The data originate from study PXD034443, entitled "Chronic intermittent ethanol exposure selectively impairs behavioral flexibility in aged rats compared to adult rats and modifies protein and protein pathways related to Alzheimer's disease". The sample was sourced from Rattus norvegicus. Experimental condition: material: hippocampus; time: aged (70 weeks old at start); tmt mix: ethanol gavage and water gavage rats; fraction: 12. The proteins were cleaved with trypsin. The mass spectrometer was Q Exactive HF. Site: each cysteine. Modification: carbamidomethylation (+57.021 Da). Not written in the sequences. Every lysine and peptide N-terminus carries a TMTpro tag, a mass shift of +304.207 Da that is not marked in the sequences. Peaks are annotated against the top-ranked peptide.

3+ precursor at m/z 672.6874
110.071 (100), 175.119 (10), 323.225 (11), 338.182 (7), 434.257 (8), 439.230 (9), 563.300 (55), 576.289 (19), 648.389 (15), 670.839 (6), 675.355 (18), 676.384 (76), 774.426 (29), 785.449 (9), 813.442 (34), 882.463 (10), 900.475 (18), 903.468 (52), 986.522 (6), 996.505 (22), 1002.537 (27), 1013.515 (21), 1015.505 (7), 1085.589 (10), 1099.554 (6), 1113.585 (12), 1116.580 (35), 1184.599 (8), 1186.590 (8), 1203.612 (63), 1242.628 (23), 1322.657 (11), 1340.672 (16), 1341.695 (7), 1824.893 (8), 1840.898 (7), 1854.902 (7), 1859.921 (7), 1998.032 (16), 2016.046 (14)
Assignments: 175.12 -> y(1)+, 338.18 -> y(2)+, 439.23 -> y(3)+, 576.29 -> y(4)+, 675.36 -> y(5)+, 774.43 -> y(6)+, 903.47 -> y(7)+, 1002.54 -> y(8)+, 1116.58 -> y(9)+, 1203.61 -> y(10)+, 1340.67 -> y(11)+, 670.84 -> y(11)++, 434.26 -> b(1)+, 563.30 -> b(2)+, 676.38 -> b(3)+, 813.44 -> b(4)+, 900.48 -> b(5)+, 1113.59 -> b(7)+, 1242.63 -> b(8)+, 1341.70 -> b(9)+, 1099.55 -> y(9)-NH3+, 1186.59 -> y(10)-NH3+, 1322.66 -> y(11)-H2O+, 882.46 -> b(5)-H2O+, 996.51 -> b(6)-H2O+, 1824.89 -> b(13)-NH3+, 648.39 -> a(3)+, 785.45 -> a(4)+, 1085.59 -> a(7)+, 2016.05 -> parent+, 110.07 -> imm(H)
Rank 1: EEIHSNVEVVHTYR 0.99
Chemical formula: C82[13C]7H139N23[15N]2O28
Calculated monoisotopic mass: 2015.0397 Da
Mass error: +0.3 ppm
Bonds covered: 13 of 13